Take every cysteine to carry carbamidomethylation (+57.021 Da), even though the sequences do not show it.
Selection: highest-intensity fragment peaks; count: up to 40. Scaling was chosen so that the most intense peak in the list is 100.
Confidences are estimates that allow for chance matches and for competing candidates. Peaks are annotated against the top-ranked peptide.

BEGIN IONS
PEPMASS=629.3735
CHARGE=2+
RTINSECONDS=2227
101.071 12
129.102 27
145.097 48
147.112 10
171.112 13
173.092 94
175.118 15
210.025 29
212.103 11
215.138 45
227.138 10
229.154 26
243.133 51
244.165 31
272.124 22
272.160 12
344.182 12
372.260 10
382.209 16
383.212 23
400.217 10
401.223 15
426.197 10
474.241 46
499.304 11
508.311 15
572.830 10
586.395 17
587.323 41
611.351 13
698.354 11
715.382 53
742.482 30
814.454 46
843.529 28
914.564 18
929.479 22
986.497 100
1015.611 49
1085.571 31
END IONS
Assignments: y1 +K (147.112) | y2 +P (244.165) | y3 +K (372.260) | y5 +TL (586.395) | y7 +GV (742.482) | y8 +T (843.529) | y9 +A (914.564) | y10 +T (1015.611) | y10++ (508.311) | y11++ +E (572.830) | b2 +IE (243.133) | b3 +T (344.182) | y1-H2O (129.102) | y2-NH3 (227.138) | y10-H2O++ (499.304) | a2 (215.138)
Suggested sequence: IETATGVTLKPK - 0.99
PTMs: none
Molecular formula: C56H100N14O18
Mass error: -1.2 ppm
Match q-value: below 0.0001
Protein: Molybdate ABC transporter periplasmic protein (RAM_43695, A0A9R0P6G8)
Taxon: Amycolatopsis mediterranei
Observed mass: 1256.732 Da
Residues the ladder does not order: G6-V7, T8-L9
Apparently also in the isolation window: TAVGDVQLGNQR, 2+, precursor 629.33. Ions: b2 (173.092) | y1 (175.118) | b3 (272.160) | y4 (474.241) | y5 (587.323) | y6 (715.382) | y7 (814.454) | y8 (929.479) | y9 (986.497) | y10 (1085.571)

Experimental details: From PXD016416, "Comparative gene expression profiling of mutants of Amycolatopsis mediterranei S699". The sample derives from Amycolatopsis mediterranei S699. enzyme=trypsin. Acquisition instrument: Q Exactive.